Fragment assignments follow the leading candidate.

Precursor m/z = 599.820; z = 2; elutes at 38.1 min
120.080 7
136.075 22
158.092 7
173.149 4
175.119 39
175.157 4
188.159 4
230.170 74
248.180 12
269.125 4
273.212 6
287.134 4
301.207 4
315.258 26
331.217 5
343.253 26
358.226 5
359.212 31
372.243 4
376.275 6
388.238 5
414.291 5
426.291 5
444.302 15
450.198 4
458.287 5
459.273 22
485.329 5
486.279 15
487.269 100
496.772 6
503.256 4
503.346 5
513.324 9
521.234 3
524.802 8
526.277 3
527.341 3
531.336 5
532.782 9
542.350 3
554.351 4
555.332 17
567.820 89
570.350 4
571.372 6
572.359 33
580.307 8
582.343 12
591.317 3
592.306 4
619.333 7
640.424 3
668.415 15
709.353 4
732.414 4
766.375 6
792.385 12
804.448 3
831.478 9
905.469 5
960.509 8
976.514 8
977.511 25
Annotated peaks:
136.075 → imm. Y
158.092 → y1-NH3
175.119 → y1
230.170 → cleaved tag
287.134 → y2-NH3
315.258 → a1
343.253 → b1
426.291 → b2-CH4SO
450.198 → y3-NH3
555.332 → b3-CH4SO
567.820 → precursor-CH4SO 2+
580.307 → y4
619.333 → b3
668.415 → b4-CH4SO
709.353 → y5
732.414 → b4
792.385 → y6-CH4SO
831.478 → b5-CH4SO
Peptide: [TMT6plex]-LM[Oxidation]ELYER, probability 99%
Source protein: ATP-binding cassette sub-family F member 2 (ABCF2, Q9UG63); Stretches of unproven order: Y5-E6

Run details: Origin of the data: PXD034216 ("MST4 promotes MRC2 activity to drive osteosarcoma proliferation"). Biological source: Homo sapiens. The study examines how the kinase MST4 drives osteosarcoma cell proliferation. SaOS-2 osteosarcoma cells overexpressing MST4 were compared with empty-vector control cells (three dish replicates each) by TMT-labelled quantitative proteomics, with follow-up PRM validation and siRNA knockdown of candidate proteins. Conditions of this sample: strain: SaOS-2; material: osteosarcoma cells; tmt mix: MST4 overexpression and empty vector control, three replicates each. The protein sample was treated with trypsin for digestion. Fragment spectra were generated by HCD and measured on Orbitrap Fusion.